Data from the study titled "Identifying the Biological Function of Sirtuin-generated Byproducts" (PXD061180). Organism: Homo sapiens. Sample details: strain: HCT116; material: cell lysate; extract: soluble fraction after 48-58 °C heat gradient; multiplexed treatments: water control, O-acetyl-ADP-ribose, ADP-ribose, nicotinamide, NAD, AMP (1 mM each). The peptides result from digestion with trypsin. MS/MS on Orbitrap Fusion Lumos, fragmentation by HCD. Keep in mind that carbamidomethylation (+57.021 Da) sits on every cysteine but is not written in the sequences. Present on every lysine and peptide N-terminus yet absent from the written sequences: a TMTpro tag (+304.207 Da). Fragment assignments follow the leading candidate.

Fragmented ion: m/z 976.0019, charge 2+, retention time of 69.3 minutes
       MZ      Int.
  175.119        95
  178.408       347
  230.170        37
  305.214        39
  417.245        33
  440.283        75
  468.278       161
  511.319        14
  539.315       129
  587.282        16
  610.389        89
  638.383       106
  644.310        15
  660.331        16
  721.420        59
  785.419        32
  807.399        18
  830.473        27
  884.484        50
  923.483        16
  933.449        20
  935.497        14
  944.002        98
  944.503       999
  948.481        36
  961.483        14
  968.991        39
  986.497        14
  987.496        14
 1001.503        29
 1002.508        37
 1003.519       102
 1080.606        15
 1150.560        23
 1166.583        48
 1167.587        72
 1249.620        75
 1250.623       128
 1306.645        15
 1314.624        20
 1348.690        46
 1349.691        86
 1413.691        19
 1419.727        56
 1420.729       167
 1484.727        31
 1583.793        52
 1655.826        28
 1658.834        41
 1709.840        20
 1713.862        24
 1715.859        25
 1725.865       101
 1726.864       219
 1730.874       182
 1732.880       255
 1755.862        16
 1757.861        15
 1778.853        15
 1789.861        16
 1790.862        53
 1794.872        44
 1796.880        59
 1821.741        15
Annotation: 175.119 [y1], 417.245 [y3], 660.331 [y5], 807.399 [y6], 1003.519 [y8], 1166.583 [y9], 468.278 [b1], 539.315 [b2], 638.383 [b3], 785.419 [b4], 948.481 [b5], 986.497 [y8-NH3], 1249.620 [y10-CH4SO], 1348.690 [y11-CH4SO], 1419.727 [y12-CH4SO], 721.420 [b4-CH4SO], 884.484 [b5-CH4SO], 1080.606 [b7-CH4SO], 440.283 [a1], 511.319 [a2], 610.389 [a3], 944.002 [prec-CH4SO 2+], 587.282 [internal-PVFNE], 305.214 [whole tag], 987.496 [y8-NH3 M+1]
Candidate: YAVM(+15.99)YPVFNELER - 99%
Monoisotopic mass: 1949.9882 Da
Cleavages seen: 9 of 12
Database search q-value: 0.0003
Observed mass: 1949.989 Da
Residues whose order the peaks leave open: P6-V7, N9-E10, L11-E12